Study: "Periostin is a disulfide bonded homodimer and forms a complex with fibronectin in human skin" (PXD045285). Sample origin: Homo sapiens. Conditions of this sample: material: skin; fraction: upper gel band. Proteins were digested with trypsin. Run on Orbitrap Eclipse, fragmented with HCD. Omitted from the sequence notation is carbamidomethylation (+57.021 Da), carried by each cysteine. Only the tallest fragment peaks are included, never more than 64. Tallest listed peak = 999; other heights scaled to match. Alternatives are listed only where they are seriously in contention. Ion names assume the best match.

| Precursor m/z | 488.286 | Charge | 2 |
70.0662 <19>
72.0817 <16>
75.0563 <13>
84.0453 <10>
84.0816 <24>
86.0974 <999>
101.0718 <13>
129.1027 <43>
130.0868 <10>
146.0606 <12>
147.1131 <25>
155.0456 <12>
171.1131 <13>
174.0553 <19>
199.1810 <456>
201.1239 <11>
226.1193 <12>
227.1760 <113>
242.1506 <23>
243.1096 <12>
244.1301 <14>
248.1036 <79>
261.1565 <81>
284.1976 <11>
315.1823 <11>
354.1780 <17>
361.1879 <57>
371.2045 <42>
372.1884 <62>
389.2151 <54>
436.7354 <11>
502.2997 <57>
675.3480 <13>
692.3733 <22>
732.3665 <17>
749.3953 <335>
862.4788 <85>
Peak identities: Imm-Q-NH3 (84.0453), Imm-K-NH3 (84.0816), Imm-L/I (86.0974), Imm-Q (101.0718), y1-H2O (129.1027), y1-NH3 (130.0868), y1 (147.1131), int. LG (171.1131), a2 (199.1810), b2 (227.1760), int. IQ (242.1506), int. QN (243.1096), y2-NH3 (244.1301), int. GW[Trp->Kynurenin] (248.1036), y2 (261.1565), b3 (284.1976), int. LGW[Trp->Kynurenin] (361.1879), y3-H2O (371.2045), y3-NH3 (372.1884), y3 (389.2151), y4 (502.2997), y5-NH3 (675.3480), y5 (692.3733), y6-NH3 (732.3665), y6 (749.3953), y7 (862.4788)
First choice: LLGW[Trp->Kynurenin]IQNK (good)
Modifications: oxidation to kynurenine on W4; Elemental formula: C45H74N12O12; Monoisotopic mass: 974.5549 Da; Measured neutral mass: 974.557 Da; Residues whose order the peaks leave open: none